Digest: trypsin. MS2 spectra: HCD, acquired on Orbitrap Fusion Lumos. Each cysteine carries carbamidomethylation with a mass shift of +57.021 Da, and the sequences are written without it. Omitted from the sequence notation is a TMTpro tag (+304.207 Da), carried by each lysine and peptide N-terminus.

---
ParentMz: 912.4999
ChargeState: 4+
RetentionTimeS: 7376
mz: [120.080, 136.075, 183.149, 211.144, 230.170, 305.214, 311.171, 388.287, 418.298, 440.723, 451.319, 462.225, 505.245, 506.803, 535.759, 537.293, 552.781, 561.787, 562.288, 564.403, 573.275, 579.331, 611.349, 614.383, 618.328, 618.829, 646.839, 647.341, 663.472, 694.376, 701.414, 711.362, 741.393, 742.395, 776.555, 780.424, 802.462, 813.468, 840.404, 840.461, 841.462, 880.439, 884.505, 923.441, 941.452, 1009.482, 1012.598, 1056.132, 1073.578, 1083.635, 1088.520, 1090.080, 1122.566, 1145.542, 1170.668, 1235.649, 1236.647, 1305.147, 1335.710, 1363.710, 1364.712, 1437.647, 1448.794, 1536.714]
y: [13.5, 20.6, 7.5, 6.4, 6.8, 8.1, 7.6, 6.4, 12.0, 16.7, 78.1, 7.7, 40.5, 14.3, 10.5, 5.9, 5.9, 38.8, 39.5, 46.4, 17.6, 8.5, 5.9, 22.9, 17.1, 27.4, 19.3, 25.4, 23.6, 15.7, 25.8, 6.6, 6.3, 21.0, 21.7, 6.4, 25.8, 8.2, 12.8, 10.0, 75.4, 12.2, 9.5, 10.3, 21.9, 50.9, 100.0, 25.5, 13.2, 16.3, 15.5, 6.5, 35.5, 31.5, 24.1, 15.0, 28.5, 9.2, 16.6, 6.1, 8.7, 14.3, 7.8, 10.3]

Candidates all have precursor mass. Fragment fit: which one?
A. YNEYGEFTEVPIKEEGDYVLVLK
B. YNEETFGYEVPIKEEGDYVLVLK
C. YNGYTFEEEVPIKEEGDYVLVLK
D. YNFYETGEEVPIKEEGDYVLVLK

Option B, YNEETFGYEVPIKEEGDYVLVLK. For the b and y ions, the match counts are 10 for A, 14 for B, 9 for C and 9 for D.

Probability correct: 0.99
Interpreted peaks:
- 451.319: y1
- 564.403: y2
- 1145.542: b7
- 1056.132: y13^2+
- 663.472: y3
- 941.452: b5
- 776.555: y4
- 136.075: imm Y
- 1088.520: b6
- 1437.647: b9
- 120.080: imm F
- 840.404: b4
- 923.441: b5-H2O
- 1536.714: b10
- 1305.147: b17^2+
- 305.214: cleaved tag
- 711.362: b3
- 1090.080: b13^2+
Another precursor seems to contribute: ELM[Oxidation]GEEILGASLSAPLTSYK/3 at m/z 911.83, with y2 614.383, b3 694.376, y3 701.414, y4 802.462, b5 880.439, b6 1009.482, y6 1012.598, y7 1083.635, b7 1122.566, y8 1170.668, b8 1235.649, b10 1363.710